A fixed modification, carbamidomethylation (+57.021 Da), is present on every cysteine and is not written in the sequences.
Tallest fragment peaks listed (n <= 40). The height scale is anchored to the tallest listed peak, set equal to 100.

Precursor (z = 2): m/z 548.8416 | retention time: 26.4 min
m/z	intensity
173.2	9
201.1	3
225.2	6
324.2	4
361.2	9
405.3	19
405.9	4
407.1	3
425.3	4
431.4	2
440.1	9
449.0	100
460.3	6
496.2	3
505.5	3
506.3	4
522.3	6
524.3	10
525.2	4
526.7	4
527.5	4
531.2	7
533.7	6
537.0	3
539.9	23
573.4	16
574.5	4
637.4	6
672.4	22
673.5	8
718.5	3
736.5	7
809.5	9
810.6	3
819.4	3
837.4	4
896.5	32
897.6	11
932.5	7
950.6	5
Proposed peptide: SISHVIVTLK
Conf.: high, 99%
Calculated monoisotopic mass: 1095.6652 Da
Error: +3.1 ppm
Matched intensity: 87%
Protein match: RuvB-like helicase (Tb04.2L9.390, Q581V4)
Location: 156-165
Peak identities: 361.2 = y3 +TLK; 460.3 = y4 +V; 573.4 = y5 +I; 672.4 = y6 +V; 809.5 = y7 +H; 405.3 = y7^2; 896.5 = y8 +S; 449.0 = y8^2; 505.5 = y9^2 +I; 201.1 = b2 +SI; 425.3 = b4 +SH; 524.3 = b5 +V; 637.4 = b6 +I; 736.5 = b7 +V; 837.4 = b8 +T; 950.6 = b9 +L; 440.1 = y8-H2O^2; 506.3 = b5-H2O; 718.5 = b7-H2O; 819.4 = b8-H2O; 932.5 = b9-H2O; 173.2 = a2; 539.9 = precursor-H2O^2; 525.2 = b5 M+1; 574.5 = y5 M+1; 673.5 = y6 M+1; 810.6 = y7 M+1; 897.6 = y8 M+1

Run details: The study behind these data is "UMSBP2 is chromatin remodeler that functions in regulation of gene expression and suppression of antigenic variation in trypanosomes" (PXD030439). The analysed material came from Trypanosoma brucei. Recorded for this sample: material: cell lysate; treatment: affinity pull-down with TbUMSBP2 bait; extract: high-salt eluate, SDS-PAGE gel band, tryptic digest. The sample was digested using trypsin. Instrument: LTQ Orbitrap, CID. The fragment scans are low resolution (about ±0.5 m/z).